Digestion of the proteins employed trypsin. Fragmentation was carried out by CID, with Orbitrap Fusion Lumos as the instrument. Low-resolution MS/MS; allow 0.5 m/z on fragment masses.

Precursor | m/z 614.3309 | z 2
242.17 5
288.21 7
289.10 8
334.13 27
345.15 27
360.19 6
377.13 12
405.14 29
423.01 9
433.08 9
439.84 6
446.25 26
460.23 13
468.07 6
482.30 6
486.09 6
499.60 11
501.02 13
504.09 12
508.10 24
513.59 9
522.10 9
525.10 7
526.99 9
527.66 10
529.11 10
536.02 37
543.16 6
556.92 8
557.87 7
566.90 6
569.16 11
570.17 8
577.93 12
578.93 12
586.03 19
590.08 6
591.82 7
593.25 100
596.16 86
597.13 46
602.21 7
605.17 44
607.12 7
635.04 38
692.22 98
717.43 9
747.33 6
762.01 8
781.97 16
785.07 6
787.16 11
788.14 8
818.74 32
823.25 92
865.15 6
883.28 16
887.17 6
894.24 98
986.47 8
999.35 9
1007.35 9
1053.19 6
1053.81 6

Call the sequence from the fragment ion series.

Precursor m/z 614.3309, charge 2+, neutral mass 1226.647 Da.

Series: y; read from: C-terminus; start: water plus a proton (19.018):
y? 345.15: +326.13 = a gap consistent with Y + Y
y? 446.25: +101.10 = T
y? 593.25: +147.00 = F
y? 692.22: +98.97 = V
y? 823.25: +131.03 = M
y? 894.24: +70.99 = A
y? 1007.35: +113.11 = L/I
Delta (MH+ - last y): 220.30 = possibly G + Y (order not shown)

Beginning at a proton (1.007), read the b ions from the N-terminus:
b? 334.13: +333.12 = possibly F + W, or M(+15.99) + W (order not shown)
b? 405.14: +71.01 = A
b? 536.02: +130.88 = M
b? 635.04: +99.02 = V
b? 883.28: +248.24 = possibly F + T, or M(+15.99) + T (order not shown)
b? 1053.19: +169.91 = possibly A + V, or G + L/I (order not shown)
Step from the last b ion to MH+ less water: 156.45 = R

These singly charged ions give only part of the sequence: [220.30]LAMVFT[169.91]R. L stands for leucine or isoleucine, which have the same mass.

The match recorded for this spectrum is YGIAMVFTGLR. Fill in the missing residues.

YG weighs 220.085, for the gap of 220.30.
GL weighs 170.106, for the gap of 169.91.
Total: 1226.648 Da calculated, 1226.647 Da from the precursor.

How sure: 99%
Interpreted peaks: 593.25 [y5]; 894.24 [y8]; 692.22 [y6]; 823.25 [y7]; 605.17 [prec-H2O 2+]; 635.04 [b6]; 536.02 [b5]; 405.14 [b4]; 334.13 [b3]; 345.15 [y3]; 446.25 [y4]; 508.10 [a5]; 883.28 [b8]; 377.13 [a4]; 504.09 [y9 2+]; 1007.35 [y9]; 607.12 [a6]; 1053.19 [b10]; 865.15 [b8-H2O]